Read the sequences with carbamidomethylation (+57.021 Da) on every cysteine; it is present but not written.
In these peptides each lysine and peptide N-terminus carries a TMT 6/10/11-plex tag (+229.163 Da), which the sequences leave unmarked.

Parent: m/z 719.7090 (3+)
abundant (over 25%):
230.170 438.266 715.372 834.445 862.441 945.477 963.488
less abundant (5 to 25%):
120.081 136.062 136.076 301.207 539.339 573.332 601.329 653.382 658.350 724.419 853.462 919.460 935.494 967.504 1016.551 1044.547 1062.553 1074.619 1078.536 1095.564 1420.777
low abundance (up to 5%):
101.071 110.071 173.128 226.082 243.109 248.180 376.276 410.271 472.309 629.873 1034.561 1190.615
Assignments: immonium Q = 101.07, immonium H = 110.07, immonium F = 120.08, immonium Y = 136.08, cleaved tag = 230.17, internal QN = 243.11, b1 = 301.21, a2 = 410.27, b2 = 438.27, internal NK = 472.31, y2 = 539.34, a3 = 573.33, b3 = 601.33, y3 = 653.38, b4 = 658.35, b5 = 715.37, y4 = 724.42, a6 = 834.45, y5 = 853.46, b6 = 862.44, a7 = 935.49, b7-H2O = 945.48, b7 = 963.49, y6 = 967.50, a8 = 1034.56, b8-H2O = 1044.55, b8 = 1062.55, y7-NH3 = 1078.54, y7 = 1095.56, b9 = 1190.62
Assignment: AHYGGFTVQNEANKY
ID confidence: confident
Next best: none in contention
Chemical formula: C92[13C]8H147N23[15N]2O28; Calculated monoisotopic mass: 2156.1056 Da; Share of listed intensity explained: 91%; Backbone bonds with an ion: 13 of 14; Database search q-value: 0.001; Neutral mass: 2156.105 Da

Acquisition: The sample was taken from Homo sapiens. Peptides were generated by digestion with trypsin. Spectra from Q Exactive HF-X. Fragment m/z values are singly charged equivalents where a charge could be assigned, and as recorded otherwise.